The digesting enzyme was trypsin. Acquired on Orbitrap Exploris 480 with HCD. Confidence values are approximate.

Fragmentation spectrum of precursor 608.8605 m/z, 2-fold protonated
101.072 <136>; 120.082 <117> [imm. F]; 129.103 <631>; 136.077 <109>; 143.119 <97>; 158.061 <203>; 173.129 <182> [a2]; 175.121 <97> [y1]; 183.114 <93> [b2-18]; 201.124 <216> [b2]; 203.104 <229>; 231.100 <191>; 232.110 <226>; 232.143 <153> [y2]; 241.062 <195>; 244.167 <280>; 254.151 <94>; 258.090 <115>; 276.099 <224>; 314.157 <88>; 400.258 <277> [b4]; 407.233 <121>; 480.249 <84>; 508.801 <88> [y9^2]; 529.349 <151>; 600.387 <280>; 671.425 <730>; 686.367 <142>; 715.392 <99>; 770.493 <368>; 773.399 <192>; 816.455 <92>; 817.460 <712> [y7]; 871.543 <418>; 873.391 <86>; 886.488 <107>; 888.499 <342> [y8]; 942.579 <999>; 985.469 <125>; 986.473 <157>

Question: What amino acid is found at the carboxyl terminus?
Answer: Arginine, i.e. R.

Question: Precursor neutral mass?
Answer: By the relation M = (m/z − 1.00728) × 2, M is 1215.706 Da.

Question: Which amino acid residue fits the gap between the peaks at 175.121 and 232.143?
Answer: Peak-to-peak difference 57.022; matches glycine (G), residue mass 57.021.

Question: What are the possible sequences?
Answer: SLKAPLIFDGR
Confidence in the match: high, 99%
Could also be: none close